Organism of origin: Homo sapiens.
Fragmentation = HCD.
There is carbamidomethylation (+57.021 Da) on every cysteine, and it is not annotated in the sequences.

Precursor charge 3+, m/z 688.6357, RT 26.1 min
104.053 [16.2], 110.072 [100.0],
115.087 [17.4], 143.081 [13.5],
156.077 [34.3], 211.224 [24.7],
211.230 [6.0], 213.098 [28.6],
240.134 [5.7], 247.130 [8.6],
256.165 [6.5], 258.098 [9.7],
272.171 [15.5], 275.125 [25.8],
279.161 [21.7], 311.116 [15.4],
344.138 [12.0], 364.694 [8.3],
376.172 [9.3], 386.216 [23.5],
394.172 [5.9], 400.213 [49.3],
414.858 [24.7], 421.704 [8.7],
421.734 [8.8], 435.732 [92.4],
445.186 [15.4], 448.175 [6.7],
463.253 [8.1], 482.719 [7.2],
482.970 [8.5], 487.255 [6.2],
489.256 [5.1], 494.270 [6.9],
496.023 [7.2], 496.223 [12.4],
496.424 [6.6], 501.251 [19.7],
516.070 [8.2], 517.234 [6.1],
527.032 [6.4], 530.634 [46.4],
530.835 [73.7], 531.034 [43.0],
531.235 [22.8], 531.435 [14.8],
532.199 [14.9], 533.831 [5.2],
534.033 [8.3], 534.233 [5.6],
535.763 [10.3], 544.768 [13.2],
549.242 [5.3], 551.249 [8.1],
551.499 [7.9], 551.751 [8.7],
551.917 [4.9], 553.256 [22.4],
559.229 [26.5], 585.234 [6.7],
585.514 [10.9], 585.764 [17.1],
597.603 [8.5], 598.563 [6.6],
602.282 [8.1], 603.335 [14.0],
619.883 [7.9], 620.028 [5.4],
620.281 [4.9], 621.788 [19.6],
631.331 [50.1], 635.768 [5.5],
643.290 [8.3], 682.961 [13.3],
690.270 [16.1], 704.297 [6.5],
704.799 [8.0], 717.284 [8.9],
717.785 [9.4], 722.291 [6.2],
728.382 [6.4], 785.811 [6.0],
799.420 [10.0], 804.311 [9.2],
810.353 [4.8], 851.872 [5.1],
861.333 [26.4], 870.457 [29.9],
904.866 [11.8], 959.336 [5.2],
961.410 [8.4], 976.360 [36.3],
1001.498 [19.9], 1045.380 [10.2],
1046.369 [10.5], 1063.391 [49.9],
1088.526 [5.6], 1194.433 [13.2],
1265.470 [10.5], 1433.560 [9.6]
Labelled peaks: {"156.077": "y1", "213.098": "y2", "344.138": "y3", "445.186": "y4", "559.229": "y5", "690.270": "y6", "804.311": "y7", "861.333": "y8", "976.360": "y9", "1063.391": "y10", "532.199": "y10(2+)", "1194.433": "y11", "1265.470": "y12", "1433.560": "y14", "717.284": "y14(2+)", "785.811": "y15(2+)", "904.866": "y17(2+)", "961.410": "y18(2+)", "143.081": "b2", "256.165": "b3", "494.270": "b5", "631.331": "b6", "728.382": "b7", "364.694": "b7(2+)", "799.420": "b8", "400.213": "b8(2+)", "870.457": "b9", "435.732": "b9(2+)", "1001.498": "b10", "501.251": "b10(2+)", "1088.526": "b11", "544.768": "b11(2+)", "602.282": "b12(2+)", "810.353": "b16(2+)", "959.336": "y9-NH3", "1045.380": "y10-H2O", "1046.369": "y10-NH3", "535.763": "b11-H2O(2+)", "621.788": "b13-H2O(2+)", "851.872": "b17-H2O(2+)", "115.087": "a2", "603.335": "a6", "682.961": "p-NH3(3+)", "240.134": "internal PAA", "247.130": "internal HH-CO", "275.125": "internal HH", "376.172": "internal THH", "489.256": "internal LTHH", "104.053": "immonium M", "110.072": "immonium H", "717.785": "y14(2+) isotope"}
Putative peptide: AALTHHPAAMSN[+0.9840]GNMNTMGH
Probability: 99%
Modifications: deamidation on N12
Calculated monoisotopic mass: 2062.8771 Da
Precursor mass error: +3.9 ppm
Intensity explained: 61%
Cleavages seen: 17 of 19
From protein: Cyclic AMP-responsive element-binding protein 5 (CREB5, Q02930)
Position in protein: 238-257
Species: Homo sapiens
Precursor neutral mass: 2062.885 Da
Order taken from the database: T4-H5